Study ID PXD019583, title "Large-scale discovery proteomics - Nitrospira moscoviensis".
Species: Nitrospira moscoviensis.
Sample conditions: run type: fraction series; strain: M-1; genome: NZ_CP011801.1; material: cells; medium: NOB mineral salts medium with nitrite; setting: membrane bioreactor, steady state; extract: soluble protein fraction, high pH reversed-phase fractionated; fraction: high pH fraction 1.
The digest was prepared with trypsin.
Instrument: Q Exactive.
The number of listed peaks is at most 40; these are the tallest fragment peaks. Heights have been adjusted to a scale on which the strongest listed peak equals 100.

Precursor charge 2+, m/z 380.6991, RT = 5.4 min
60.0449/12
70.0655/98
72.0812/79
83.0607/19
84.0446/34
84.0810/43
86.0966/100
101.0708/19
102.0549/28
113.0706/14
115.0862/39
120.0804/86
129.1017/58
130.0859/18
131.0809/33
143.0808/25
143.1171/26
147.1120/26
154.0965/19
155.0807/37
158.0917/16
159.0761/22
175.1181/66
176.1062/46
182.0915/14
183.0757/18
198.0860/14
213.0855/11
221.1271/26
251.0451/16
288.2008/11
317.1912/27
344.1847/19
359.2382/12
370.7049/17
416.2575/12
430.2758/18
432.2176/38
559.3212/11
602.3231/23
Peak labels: y1 +R at 175.1181 | y3 +AA at 317.1912 | y4 +D at 432.2176 | y6 +GI at 602.3231 | b2 +AS at 159.0761 | y1-NH3 at 158.0917 | b3-H2O at 198.0860 | a2 at 131.0809 | imm(S) at 60.0449 | imm(L/I) at 86.0966
Possible peptides:
#1 ASGIDAAR 95%
Modified residues: none
Precursor mass error: -5.1 ppm
Cleavages seen: 4 of 7
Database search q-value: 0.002
Protein's organism: Nitrospira moscoviensis
Measured neutral mass: 759.384 Da
Order not shown by the fragments: A1-S2, G3-I4